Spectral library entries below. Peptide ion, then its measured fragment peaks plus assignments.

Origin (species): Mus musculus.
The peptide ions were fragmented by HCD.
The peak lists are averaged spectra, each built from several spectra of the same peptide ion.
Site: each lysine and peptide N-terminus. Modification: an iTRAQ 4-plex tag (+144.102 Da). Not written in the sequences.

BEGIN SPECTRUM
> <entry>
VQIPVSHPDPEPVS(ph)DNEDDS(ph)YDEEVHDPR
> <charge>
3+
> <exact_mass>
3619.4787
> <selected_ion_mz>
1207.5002
# MZ	intensity	ion
110.072	5	immonium H
112.087	1	immonium R-NH3
126.055	3
138.055	16
140.081	1
145.109	6	whole tag
158.093	2	y1-NH3+
168.066	7
175.119	14	y1+
186.076	3
204.087	8
216.183	3	a1+
227.103	2	internal PE
244.178	5	b1+
254.161	3	y2-H2O+
255.144	3	y2-NH3+
272.172	100	y2+
290.087	3
324.156	1	internal PEP
352.162	1	internal VHD
366.139	3
372.237	22	b2+
381.179	1
393.224	1
421.218	2	internal PVSH
437.178	1	internal SHPD
439.184	1	internal PDPE
453.269	1	b7++
457.326	4	a3+
483.315	1
485.321	25	b3+
524.258	2	y4+
559.310	7	b9++
623.326	2	y5+
633.300	6	internal PVSHPD
672.359	4	b11++
681.442	4	b5+
746.380	1
750.463	3	b6-H2O+
752.368	2	y6+
768.471	3	b6+
859.388	2
862.436	1	b15-H3PO4++
877.541	2	a7+
881.410	4	y7+
887.520	4	b7-H2O+
905.533	4	b7+
996.435	1	y8+
1041.418	4
1117.614	11	b9+
1142.186	2
1143.199	2
1154.470	2
1228.519	2	y10-H3PO4+
1260.496	1
1343.740	3
1344.684	2
1568.654	1	b26-H3PO4++
1577.175	3
1658.201	1
1810.689	1
1811.658	2
2036.748	2
2082.809	1
END SPECTRUM
How sure: 98%

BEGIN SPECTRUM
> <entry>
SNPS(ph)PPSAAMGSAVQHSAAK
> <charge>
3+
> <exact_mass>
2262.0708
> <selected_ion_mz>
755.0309
# MZ	intensity	ion
104.053	12	immonium M
110.071	14	immonium H
145.107	8	whole tag
167.080	7
195.077	8
203.225	7
232.144	11	b1+
291.157	6
291.214	24	y1+
329.190	16	y5++
346.184	63	b2+
362.251	15	y2+
384.218	13	y6-H2O++
401.244	7
422.012	6
423.717	11
424.216	16	internal PPSAA
432.181	7
432.723	9
433.289	27	y3+
442.760	7	y7++
468.238	19
512.257	88	b4-H3PO4+
517.219	13
520.321	66	y4+
521.787	9	y9++
562.268	8
566.132	7
657.378	53	y5+
701.682	9
705.887	15
706.365	15	b6-H3PO4+
716.704	10
717.024	13
717.350	8
721.706	14
722.027	11
722.368	72	parent-H3PO4+++
728.708	13
729.370	7
768.414	23	y6-NH3+
778.902	9	y15++
785.435	21	y6+
786.458	8
818.920	12	y16-NH3++
819.438	7
826.917	6
827.425	100	y16++
861.924	7	y17-H3PO4++
875.937	21
884.513	19	y7+
910.466	11	y18-H3PO4++
910.956	12	y18-H3PO4++ isotope
935.470	12	b9-H3PO4+
959.463	7	y18++
1010.990	11
1012.023	9
1033.444	22	b9+
1042.579	8	y9+
1099.607	24	y10+
1100.589	22
1230.634	15	y11+
1509.695	7
1850.517	6
END SPECTRUM
How sure: 99%

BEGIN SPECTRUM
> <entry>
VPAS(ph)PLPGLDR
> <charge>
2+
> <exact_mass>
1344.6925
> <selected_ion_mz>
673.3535
# MZ	intensity	ion
120.081	3
136.076	1
141.102	4	internal PA-CO
145.109	76	whole tag
155.081	3	internal PG
163.120	1
167.082	1
169.097	4	internal PA
175.119	18	y1+
216.183	45	a1+
238.119	6
244.178	58	b1+
252.171	2
273.119	1	y2-NH3+
279.154	1	y5++
280.166	12
288.203	1
290.147	1	y2+
291.216	1
336.098	5	internal PAS(ph)
383.192	4	internal PGLD
412.266	5	b3+
418.734	12	y8-H3PO4++
448.256	3
481.289	27	b4-H3PO4+
497.270	4
502.778	5	y10-H3PO4++
518.238	1
539.296	1	y5-H2O+
540.277	3	y5-NH3+
546.229	1	internal PAS(ph)PL
551.769	8	y10++
557.305	35	y5+
615.856	1
624.366	26	parent-H3PO4++
633.368	4
670.390	3	y6+
691.432	3	b6-H3PO4+
749.433	1	y7-H2O+
767.441	56	y7+
830.440	2
836.461	10	y8-H3PO4+
907.499	7	y9-H3PO4+
935.476	1
974.534	3
976.546	1
986.532	2
1004.552	100	y10-H3PO4+
1022.560	7
1102.529	12	y10+
1103.618	11
1105.611	3
END SPECTRUM
How sure: 99%